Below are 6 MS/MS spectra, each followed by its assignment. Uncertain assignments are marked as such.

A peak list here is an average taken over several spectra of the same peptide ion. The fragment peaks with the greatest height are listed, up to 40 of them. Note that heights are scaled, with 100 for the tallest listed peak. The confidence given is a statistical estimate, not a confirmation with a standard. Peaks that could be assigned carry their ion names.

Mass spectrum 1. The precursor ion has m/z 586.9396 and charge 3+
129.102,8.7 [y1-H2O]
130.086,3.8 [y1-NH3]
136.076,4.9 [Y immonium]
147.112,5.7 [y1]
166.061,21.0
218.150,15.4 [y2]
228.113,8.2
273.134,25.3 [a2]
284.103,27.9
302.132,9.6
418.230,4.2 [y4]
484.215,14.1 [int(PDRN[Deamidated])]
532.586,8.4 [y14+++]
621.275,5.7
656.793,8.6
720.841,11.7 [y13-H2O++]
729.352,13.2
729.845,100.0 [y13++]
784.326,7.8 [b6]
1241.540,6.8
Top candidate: YHPDRN[Deamidated]QGDKEAEAK
Est. probability: 0.85
Other possibilities: none in contention
Protein match: Chaperone protein DnaJ (dnaJ, P08622)
Taxon: Escherichia coli
Order not shown by the fragments: P3-N6, Q7-E11, A12-E13

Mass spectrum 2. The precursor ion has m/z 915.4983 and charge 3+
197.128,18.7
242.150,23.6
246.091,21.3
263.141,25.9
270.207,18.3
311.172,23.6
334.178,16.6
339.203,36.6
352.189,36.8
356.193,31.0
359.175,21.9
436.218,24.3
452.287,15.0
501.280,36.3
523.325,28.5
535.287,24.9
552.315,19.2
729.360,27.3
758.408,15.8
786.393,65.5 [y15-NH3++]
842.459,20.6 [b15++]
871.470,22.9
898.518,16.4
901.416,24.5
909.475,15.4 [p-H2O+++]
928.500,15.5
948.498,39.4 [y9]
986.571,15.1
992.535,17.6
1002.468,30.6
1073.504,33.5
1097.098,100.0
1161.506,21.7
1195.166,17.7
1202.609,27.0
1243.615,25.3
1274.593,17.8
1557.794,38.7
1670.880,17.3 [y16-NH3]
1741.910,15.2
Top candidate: VVDKSWVSRVAEVIDIPFC[Carbamidomethyl]VAGGIK
Est. probability: 0.60
Other possibilities: none in contention

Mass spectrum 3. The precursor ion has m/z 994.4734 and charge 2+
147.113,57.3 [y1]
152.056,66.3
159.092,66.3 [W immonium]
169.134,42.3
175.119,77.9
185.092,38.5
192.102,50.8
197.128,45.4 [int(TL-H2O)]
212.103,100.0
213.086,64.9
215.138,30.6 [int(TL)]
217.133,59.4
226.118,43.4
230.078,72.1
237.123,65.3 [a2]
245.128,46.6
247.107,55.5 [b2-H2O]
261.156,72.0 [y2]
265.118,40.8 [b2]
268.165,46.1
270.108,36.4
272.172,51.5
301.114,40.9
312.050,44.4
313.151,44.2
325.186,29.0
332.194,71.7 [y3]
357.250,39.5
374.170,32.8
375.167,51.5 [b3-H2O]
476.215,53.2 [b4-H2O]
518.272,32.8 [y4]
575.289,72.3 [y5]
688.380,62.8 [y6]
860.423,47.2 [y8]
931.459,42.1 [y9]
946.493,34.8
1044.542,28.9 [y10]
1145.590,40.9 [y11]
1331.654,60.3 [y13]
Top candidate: YTQTYN[Deamidated]ATLAGDLGWANK
Est. probability: 0.99
Other possibilities: none in contention
Order not shown by the fragments: Y1-T2, Q3-Y5, N6-A7, G11-D12

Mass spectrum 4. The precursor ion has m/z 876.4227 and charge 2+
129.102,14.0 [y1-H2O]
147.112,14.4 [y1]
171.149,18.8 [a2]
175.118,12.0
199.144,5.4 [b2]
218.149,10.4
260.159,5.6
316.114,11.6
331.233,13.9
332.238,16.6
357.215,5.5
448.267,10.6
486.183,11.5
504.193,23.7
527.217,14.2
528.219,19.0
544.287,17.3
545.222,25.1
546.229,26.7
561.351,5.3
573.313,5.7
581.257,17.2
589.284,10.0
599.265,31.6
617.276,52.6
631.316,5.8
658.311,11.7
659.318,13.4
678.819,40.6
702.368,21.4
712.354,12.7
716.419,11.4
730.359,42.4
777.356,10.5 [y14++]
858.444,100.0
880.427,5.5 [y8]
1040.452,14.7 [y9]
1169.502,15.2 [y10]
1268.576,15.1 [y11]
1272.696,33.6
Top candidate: VVGEVVEC[Carbamidomethyl]AQHPNADK
Est. probability: 0.90
Other possibilities: none in contention
Protein match: Phenylalanine--tRNA ligase beta subunit (pheT, P07395)
Taxon: Escherichia coli
Order not shown by the fragments: G3-V5, A9-D15

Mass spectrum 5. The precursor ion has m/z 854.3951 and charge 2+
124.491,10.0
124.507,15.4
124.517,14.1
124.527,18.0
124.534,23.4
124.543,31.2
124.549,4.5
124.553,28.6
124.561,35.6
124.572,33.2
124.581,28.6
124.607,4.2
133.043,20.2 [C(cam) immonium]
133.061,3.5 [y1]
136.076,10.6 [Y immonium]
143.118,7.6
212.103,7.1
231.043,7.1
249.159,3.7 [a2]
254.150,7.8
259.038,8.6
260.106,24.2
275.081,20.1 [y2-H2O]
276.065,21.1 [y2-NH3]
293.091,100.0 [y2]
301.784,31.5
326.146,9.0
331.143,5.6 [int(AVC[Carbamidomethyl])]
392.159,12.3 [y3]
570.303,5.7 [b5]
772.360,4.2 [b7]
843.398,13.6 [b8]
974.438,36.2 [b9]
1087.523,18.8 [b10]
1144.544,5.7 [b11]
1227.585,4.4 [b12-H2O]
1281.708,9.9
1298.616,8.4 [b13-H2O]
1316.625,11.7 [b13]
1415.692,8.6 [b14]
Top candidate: YLVGHSDAMIGTAVC[Carbamidomethyl]N
Est. probability: 0.99
Other possibilities: none in contention
Protein match: Cystathionine beta-lyase MetC (metC, P06721)
Taxon: Escherichia coli
Order not shown by the fragments: Y1-H5, S6-D7, T12-A13

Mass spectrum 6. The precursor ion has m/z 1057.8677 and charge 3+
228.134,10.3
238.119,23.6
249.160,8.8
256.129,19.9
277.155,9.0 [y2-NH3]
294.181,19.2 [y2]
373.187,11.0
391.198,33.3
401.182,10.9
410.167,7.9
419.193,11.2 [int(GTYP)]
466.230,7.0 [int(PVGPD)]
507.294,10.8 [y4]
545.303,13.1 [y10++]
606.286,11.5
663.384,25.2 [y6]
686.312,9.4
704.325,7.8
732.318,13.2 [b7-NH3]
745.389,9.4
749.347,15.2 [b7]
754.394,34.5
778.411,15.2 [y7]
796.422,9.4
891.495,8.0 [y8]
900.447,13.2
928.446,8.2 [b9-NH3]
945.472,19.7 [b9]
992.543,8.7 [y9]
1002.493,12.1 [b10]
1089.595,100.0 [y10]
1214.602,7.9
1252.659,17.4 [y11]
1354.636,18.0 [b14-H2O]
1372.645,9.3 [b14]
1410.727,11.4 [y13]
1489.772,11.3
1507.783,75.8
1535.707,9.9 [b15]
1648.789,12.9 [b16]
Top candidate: YGLETANPVGPDGTYLLGTYPTLDGVNVFK
Est. probability: 0.99
Other possibilities: none in contention
Order not shown by the fragments: Y1-N7, P8-V9, P11-T14, G18-T19, G25-V26, N27-V28, F29-K30

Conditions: Derived from Escherichia coli. Fragmented using HCD.